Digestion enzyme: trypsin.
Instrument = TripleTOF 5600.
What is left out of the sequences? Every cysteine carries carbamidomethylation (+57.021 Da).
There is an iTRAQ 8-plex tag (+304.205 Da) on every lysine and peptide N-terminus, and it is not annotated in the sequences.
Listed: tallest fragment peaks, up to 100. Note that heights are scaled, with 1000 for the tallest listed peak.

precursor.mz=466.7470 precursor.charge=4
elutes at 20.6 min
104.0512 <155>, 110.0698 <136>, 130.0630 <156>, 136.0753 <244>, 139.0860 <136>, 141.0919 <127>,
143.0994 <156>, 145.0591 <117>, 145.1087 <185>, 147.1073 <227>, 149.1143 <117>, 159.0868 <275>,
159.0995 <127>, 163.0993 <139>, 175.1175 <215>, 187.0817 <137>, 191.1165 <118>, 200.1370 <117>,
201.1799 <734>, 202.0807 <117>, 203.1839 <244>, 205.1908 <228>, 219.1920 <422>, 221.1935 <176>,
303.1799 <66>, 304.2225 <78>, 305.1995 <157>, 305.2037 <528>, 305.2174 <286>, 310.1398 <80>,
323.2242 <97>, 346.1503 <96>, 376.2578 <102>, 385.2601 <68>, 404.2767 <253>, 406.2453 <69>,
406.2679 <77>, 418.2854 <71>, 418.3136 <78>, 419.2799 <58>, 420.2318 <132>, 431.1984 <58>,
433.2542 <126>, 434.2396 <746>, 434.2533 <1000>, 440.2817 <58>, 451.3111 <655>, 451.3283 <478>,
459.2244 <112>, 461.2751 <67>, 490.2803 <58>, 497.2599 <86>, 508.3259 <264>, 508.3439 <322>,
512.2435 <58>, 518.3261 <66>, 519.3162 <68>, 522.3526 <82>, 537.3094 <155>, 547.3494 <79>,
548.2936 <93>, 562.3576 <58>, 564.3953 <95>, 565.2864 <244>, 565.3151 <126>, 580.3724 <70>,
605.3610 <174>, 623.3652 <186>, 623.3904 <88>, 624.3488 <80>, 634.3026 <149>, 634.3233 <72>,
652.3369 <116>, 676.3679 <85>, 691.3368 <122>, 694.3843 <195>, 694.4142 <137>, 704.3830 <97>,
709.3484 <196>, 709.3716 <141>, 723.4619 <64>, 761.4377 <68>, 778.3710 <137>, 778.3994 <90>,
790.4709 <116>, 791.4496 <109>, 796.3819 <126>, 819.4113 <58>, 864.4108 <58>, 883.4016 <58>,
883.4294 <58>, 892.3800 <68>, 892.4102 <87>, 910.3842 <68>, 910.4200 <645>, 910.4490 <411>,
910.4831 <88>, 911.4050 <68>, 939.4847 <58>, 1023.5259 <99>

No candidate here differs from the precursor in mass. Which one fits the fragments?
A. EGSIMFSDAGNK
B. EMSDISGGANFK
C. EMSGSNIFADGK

Candidate C. Matching the b and y ions to the spectrum gives 2 for A, 4 for B and 11 for C.

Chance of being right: 99%
Peak annotations:
Imm-M: 104.05
y3-H2O²⁺: 303.18
a1: 406.27
b1: 434.25
y1: 451.31
y2: 508.34
a2: 537.31
b2: 565.29
y3-H2O: 605.36
y3: 623.37
b3-H2O: 634.32
b3: 652.34
b4-H2O: 691.34
y4: 694.41
b4: 709.35
b5-H2O: 778.37
b5: 796.38
b6-H2O: 892.41
b6: 910.42
b7: 1023.53